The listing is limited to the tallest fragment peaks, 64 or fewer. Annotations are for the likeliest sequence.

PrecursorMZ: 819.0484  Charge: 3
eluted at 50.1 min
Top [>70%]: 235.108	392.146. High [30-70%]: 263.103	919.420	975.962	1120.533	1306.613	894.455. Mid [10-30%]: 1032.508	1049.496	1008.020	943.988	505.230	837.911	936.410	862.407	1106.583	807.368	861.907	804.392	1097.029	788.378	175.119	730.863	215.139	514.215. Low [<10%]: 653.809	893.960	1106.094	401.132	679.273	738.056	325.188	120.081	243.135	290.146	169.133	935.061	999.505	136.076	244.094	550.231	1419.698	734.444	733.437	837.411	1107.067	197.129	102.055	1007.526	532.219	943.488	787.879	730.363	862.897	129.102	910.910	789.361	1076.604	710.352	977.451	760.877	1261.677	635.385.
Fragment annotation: 175.119 = y_1 +R, 290.146 = y_2 +D, 550.231 = y_4 +ME, 679.273 = y_5 +E, 807.368 = y_6 +K, 936.410 = y_7 +E, 1049.496 = y_8 +L, 1120.533 = y_9 +A, 1306.613 = y_10 +W, 653.809 = y_10^2, 1419.698 = y_11 +L, 710.352 = y_11^2, 760.877 = y_12^2 +T, 804.392 = y_13^2 +S, 861.907 = y_14^2 +D, 919.420 = y_15^2 +D, 975.962 = y_16^2 +I, 1032.508 = y_17^2 +L, 1097.029 = y_18^2 +E, 263.103 = b_2 +DF, 392.146 = b_3 +E, 505.230 = b_4 +L, 532.219 = y_4-H2O, 789.361 = y_6-H2O, 910.910 = y_15-NH3^2, 235.108 = a_2, 197.129 = internal-TL-H2O, 215.139 = internal-TL, 243.135 = internal-EL, 102.055 = imm E, 120.081 = imm F, 862.407 = y_14^2 isotope
Peptide candidates: {"DFELIDDSTLWALEKEMEDR": "99%"}
Elemental formula: C107H163N25O39S
Calculated monoisotopic mass: 2454.1261 Da
Intensity explained: 69%
Bonds covered: 17 of 19
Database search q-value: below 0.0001
Measured neutral mass: 2454.123 Da
Order not shown by the fragments: D1-F2, M17-E18
Probably mixed in: QHLLGLAYQGLNADNLVIDFIK/3 at m/z 819.12, with 733.437 = b_7, 734.444 = y_6, 1076.604 = y_9, 1261.677 = y_11

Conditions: Species in the dataset: Nitratidesulfovibrio vulgaris str. Hildenborough and Methanococcus maripaludis S2. The sample: treatment: monoculture; material: whole cells; medium: CCMA medium, anaerobic, 37 °C; time: stationary phase. Enzyme used for proteolysis: trypsin. The instrument in this experiment was Orbitrap Exploris 480; ions were fragmented by HCD.